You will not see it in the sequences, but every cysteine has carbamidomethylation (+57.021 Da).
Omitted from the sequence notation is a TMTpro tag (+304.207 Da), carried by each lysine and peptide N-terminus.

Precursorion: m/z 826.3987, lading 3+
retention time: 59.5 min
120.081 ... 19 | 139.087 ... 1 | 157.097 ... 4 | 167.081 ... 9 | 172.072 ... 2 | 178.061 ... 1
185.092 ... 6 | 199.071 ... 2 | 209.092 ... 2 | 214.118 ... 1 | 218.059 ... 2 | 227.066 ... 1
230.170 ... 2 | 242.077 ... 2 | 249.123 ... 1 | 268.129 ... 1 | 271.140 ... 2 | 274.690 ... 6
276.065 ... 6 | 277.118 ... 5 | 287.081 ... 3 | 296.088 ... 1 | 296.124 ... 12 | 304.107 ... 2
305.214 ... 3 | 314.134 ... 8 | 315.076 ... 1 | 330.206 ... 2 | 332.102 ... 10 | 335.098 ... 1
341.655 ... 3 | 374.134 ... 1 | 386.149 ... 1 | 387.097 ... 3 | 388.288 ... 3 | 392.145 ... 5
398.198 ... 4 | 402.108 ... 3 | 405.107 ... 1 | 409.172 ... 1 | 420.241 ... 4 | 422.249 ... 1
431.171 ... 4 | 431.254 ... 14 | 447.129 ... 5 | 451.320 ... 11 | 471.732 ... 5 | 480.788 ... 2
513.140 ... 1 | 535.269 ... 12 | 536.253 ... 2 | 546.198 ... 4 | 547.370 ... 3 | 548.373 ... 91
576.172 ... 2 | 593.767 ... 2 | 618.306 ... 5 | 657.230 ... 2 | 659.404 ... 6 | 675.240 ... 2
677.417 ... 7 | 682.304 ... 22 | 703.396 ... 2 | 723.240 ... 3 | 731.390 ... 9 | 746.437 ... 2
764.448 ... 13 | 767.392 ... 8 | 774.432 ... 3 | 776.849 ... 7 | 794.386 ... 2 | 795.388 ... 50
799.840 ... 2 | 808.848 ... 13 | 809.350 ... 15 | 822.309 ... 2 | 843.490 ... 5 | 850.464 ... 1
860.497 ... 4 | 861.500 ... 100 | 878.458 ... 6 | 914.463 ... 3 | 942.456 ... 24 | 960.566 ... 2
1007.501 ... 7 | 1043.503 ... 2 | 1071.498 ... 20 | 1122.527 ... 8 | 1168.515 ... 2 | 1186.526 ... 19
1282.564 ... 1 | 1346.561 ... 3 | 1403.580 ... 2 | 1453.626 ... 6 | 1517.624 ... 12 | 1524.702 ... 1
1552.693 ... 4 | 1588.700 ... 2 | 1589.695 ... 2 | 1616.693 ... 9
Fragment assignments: {"451.320": "y1", "548.373": "y2", "274.690": "y2^2", "677.417": "y3", "764.448": "y4", "861.500": "y5", "431.254": "y5^2", "960.566": "y6", "480.788": "y6^2", "420.241": "b1", "535.269": "b2", "682.304": "b3", "795.388": "b4", "942.456": "b5", "1071.498": "b6", "1186.526": "b7", "1346.561": "b8", "1403.580": "b9", "1517.624": "b10", "1616.693": "b11", "659.404": "y3-H2O", "330.206": "y3-H2O^2", "746.437": "y4-H2O", "843.490": "y5-H2O", "422.249": "y5-H2O^2", "618.306": "b3-CH4SO", "731.390": "b4-CH4SO", "878.458": "b5-CH4SO", "1007.501": "b6-CH4SO", "1122.527": "b7-CH4SO", "1168.515": "b7-H2O", "1282.564": "b8-CH4SO", "1453.626": "b10-CH4SO", "1552.693": "b11-CH4SO", "767.392": "a4", "914.463": "a5", "1043.503": "a6", "1588.700": "a11", "157.097": "internal PS-CO", "167.081": "internal PS-H2O", "172.072": "internal GN", "185.092": "internal PS", "214.118": "internal NV", "218.059": "internal CG", "249.123": "internal FE-CO", "271.140": "internal GNV", "276.065": "internal DC", "277.118": "internal FE", "296.124": "internal PSE-H2O", "314.134": "internal PSE", "332.102": "internal CGN", "374.134": "internal FED-H2O", "387.097": "internal EDC-H2O", "392.145": "internal FED", "405.107": "internal EDC", "431.171": "internal CGNV", "447.129": "internal DCGN", "120.081": "immonium F", "305.214": "cleaved tag", "1589.695": "a11 isotope"}
Best hit: DDM[Oxidation]IFEDCGNVPSEPK (secure)
Modified residues: oxidation on M3; Elemental formula: C93[13C]14H167N21[15N]4O37S2; Mass error: -0.2 ppm; Matched intensity: 84%; Bonds covered: 15 of 15; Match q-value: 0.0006; Protein match: Sodium/potassium-transporting ATPase subunit beta-1 (Atp1b1, P14094); Residues: 119-134; Residues the ladder does not order: none

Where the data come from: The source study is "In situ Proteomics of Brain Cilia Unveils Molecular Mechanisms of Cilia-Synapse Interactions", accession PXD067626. The material is from Mus musculus. Digestion was done with trypsin. Spectra were acquired by HCD fragmentation.